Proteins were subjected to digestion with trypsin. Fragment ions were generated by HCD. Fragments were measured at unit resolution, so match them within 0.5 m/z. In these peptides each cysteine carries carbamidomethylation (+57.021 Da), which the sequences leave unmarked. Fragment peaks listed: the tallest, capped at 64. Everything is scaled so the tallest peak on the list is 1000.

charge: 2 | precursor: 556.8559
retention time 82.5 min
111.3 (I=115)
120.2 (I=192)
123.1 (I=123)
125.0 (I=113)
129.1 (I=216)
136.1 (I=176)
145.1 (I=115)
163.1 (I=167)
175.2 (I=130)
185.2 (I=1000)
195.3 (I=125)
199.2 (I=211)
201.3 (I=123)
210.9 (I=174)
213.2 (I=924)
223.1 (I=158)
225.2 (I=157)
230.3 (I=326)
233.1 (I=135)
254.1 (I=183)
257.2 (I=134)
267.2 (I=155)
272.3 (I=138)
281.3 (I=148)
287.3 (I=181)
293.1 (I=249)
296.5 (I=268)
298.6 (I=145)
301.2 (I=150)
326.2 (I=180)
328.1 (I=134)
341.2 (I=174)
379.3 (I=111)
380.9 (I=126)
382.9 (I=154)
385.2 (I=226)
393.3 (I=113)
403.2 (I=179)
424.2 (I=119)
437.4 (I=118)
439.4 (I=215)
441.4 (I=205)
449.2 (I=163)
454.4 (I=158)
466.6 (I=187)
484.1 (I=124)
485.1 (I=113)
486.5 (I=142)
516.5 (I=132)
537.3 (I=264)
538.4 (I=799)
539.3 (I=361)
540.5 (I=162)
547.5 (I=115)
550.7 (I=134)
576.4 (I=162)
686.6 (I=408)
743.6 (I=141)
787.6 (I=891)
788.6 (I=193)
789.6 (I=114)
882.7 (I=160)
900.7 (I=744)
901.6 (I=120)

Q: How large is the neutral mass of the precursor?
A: Mass (neutral) 1111.697 Da, computed as (m/z − 1.00728) × 2.

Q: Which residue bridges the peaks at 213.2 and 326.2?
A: Gap 113.0: leucine or isoleucine (L/I), residue mass 113.1.

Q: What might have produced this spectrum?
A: VLLTGILNAAK
Confidence: 99%

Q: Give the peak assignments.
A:
a2	185.2
b2	213.2
y8	787.6
y9	900.7
y7	686.6
y8 isotope	788.6
b3	326.2
y4	403.2
y9-H2O	882.7
y5	516.5
b2-H2O	195.3
y9 isotope	901.6